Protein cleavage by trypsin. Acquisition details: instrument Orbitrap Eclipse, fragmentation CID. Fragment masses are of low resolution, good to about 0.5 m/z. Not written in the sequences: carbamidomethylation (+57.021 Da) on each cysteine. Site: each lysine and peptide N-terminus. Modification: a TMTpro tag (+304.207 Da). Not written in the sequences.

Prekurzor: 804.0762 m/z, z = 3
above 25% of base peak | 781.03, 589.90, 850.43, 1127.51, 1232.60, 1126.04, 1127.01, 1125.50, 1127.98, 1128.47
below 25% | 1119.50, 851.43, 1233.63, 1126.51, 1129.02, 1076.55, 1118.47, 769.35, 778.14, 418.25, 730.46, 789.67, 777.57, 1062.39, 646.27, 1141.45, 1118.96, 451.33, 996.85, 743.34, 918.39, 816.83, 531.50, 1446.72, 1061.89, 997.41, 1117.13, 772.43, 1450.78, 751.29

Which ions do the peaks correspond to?
| m/z | ion |
|---|---|
| 850.43 | y6 |
| 1062.39 | y8 +PD |
| 531.50 | y8^2 |
| 1119.50 | y9 +G |
| 1232.60 | y10 +L |
| 816.83 | y13^2 +RED |
| 996.85 | y16^2 +ACE |
| 418.25 | b1 +L |
| 589.90 | b7^2 |
| 646.27 | b8^2 +L |
| 781.03 | b11^2 +GPD |
| 918.39 | b13^2 +FQ |
| 1061.89 | b15^2 +TW |
| 1118.47 | b16^2 +L |
| 851.43 | y6 isotope |
| 1233.63 | y10 isotope |

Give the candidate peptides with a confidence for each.
LACEREDLGPDFQTWLR - 0.99

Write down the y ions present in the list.
y6, y8, y9, y10, y13 and y16.